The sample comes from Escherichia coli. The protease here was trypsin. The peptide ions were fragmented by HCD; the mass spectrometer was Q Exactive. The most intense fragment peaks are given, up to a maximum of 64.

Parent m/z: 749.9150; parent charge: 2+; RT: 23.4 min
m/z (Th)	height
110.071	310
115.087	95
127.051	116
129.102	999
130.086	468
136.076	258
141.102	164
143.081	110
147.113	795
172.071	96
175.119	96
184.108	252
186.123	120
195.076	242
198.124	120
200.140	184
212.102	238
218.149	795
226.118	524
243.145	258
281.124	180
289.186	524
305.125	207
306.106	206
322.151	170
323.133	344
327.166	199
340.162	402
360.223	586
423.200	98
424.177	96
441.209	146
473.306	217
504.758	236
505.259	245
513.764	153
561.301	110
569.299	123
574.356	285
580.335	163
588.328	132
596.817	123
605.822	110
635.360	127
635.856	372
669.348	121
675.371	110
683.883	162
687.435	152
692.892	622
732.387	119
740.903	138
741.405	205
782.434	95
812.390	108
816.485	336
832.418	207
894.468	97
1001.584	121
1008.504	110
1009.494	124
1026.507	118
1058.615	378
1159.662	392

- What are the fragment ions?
  147.113 = y1; 218.149 = y2; 289.186 = y3; 360.223 = y4; 473.306 = y5; 574.356 = y6; 687.435 = y7; 816.485 = y8; 1001.584 = y9; 1058.615 = y10; 1159.662 = y11; 580.335 = y11^2; 692.892 = y13^2; 212.102 = b2; 340.162 = b3; 441.209 = b4; 812.390 = b7; 1026.507 = b9; 513.764 = b9^2; 605.822 = b11^2; 129.102 = y1-18; 130.086 = y1-17; 200.140 = y2-18; 635.360 = y12-18^2; 635.856 = y12-17^2; 683.883 = y13-18^2; 195.076 = b2-17; 322.151 = b3-18; 323.133 = b3-17; 423.200 = b4-18; 424.177 = b4-17; 1008.504 = b9-18; 1009.494 = b9-17; 504.758 = b9-18^2; 561.301 = b10-18^2; 596.817 = b11-18^2; 184.108 = a2; 740.903 = p-18^2; 741.405 = p-17^2; 115.087 = AA-28 internal; 143.081 = AA internal; 198.124 = PQ-28 internal; 226.118 = PQ internal; 243.145 = GK[Carbamidomethyl] internal; 327.166 = PQT internal; 569.299 = PQTGK[Carbamidomethyl] internal; 505.259 = b9-18^2 13C

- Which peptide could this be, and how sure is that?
  NPQTGK[Carbamidomethyl]EITIAAAK
Posterior probability: 0.85
Close rivals: anything else 0.15

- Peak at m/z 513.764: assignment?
  The peak at m/z 513.764 is assigned to b9^2, which represents the first 9 residues (NPQTGKEIT), charge 2+.